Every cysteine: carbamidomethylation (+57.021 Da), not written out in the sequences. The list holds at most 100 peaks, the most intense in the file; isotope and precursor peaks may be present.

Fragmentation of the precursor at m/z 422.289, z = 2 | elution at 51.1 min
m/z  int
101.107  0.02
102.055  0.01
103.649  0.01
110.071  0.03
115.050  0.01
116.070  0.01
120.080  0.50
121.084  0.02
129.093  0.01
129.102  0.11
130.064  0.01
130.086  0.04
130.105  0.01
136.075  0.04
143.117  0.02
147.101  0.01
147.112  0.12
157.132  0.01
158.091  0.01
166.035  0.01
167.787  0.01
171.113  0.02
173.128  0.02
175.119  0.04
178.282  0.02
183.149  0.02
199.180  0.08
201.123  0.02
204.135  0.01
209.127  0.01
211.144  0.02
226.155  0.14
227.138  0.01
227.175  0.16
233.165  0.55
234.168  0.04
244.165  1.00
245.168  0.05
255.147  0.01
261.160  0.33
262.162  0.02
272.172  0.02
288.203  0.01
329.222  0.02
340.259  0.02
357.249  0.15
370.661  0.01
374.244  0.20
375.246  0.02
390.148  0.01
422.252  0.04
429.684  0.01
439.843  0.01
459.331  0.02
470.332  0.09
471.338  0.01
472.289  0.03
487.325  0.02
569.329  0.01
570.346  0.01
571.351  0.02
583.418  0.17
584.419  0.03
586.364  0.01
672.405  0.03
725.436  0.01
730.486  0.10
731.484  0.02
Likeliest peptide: LFILLPK 50% or LFIIIPK 50%
I/L variants: identical fragment masses.
Fragment assignments (best match): 101.107 -> imm. K | 120.080 -> imm. F | 121.084 -> imm. F isotope | 129.102 -> y1-H2O | 130.086 -> y1-NH3 | 130.105 -> y1-H2O isotope | 147.112 -> y1 | 183.149 -> internal LP-CO | 199.180 -> internal IL-CO | 211.144 -> internal LP | 226.155 -> y2-H2O | 227.138 -> y2-NH3 | 227.175 -> internal IL | 233.165 -> a2 | 234.168 -> a2 isotope | 244.165 -> y2 | 245.168 -> y2 isotope | 261.160 -> b2 | 262.162 -> b2 isotope | 340.259 -> internal ILL | 357.249 -> y3 | 374.244 -> b3 | 375.246 -> b3 isotope | 459.331 -> a4 | 470.332 -> y4 | 471.338 -> y4 isotope | 487.325 -> b4 | 583.418 -> y5 | 584.419 -> y5 isotope | 730.486 -> y6 | 731.484 -> y6 isotope

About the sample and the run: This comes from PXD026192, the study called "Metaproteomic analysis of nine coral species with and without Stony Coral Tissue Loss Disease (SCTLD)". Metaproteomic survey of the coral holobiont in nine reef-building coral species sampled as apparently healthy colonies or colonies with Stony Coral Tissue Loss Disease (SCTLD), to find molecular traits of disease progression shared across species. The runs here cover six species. Recorded for this sample: organism: Meandrina meandrites; material: coral nubbin (tissue with skeleton). Enzyme: trypsin. Mass spectrometer: Orbitrap Fusion Lumos.